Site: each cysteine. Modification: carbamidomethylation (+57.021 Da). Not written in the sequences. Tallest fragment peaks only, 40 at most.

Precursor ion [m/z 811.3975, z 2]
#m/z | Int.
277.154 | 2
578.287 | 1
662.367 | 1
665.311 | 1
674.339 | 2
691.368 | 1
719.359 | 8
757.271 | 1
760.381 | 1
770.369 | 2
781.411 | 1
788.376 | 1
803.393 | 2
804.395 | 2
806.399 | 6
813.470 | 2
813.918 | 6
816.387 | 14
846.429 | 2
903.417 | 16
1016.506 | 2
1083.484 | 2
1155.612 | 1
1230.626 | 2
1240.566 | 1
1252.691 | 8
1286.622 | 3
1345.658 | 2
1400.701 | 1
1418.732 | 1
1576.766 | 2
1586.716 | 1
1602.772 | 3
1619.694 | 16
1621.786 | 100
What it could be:
1. EFDK[hydroxyisobutyryl]LSPEESQAR (prob. 40%)
Measured neutral mass: 1620.780 Da
Peak labels: 816.387 = y7, 903.417 = y8, 1016.506 = y9, 1230.626 = y10, 1345.658 = y11, 719.359 = b5, 806.399 = b6, 788.376 = b6-H2O, 691.368 = a5

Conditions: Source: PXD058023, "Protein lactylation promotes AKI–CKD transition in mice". Taxon: Mus musculus. The sample: material: kidney. Proteolysis was carried out with trypsin. Spectra from timsTOF Pro. Multiply charged fragments may be listed at their singly charged m/z, since the data were charge-deconvoluted.